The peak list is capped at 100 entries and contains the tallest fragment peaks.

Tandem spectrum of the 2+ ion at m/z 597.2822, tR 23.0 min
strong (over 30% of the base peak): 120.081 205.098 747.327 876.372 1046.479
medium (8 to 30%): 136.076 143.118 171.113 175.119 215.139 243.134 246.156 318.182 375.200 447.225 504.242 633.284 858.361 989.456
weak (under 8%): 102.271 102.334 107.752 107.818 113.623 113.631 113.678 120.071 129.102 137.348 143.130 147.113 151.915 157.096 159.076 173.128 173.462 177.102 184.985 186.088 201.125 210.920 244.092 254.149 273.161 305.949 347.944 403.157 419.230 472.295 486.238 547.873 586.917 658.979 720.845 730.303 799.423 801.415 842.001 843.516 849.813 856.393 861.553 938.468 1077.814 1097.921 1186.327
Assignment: GFLT(fo)NDAANSR
How sure: 70%
Interpreted peaks: 175.119: y1, 633.284: y6, 876.372: y8, 989.456: y9, 205.098: b2, 318.182: b3, 447.225: b4, 747.327: b7, 858.361: y8-H2O, 486.238: y9-H2O^2, 730.303: b7-NH3, 177.102: a2, 419.230: a4, 186.088: int(AN), 215.139: int(LT(fo)-CO), 243.134: int(LT(fo)), 244.092: int(T(fo)N), 504.242: int(FLT(fo)N), 120.081: imm. F

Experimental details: Enzyme used for proteolysis: trypsin. Spectra from Orbitrap Fusion, fragmentation method HCD.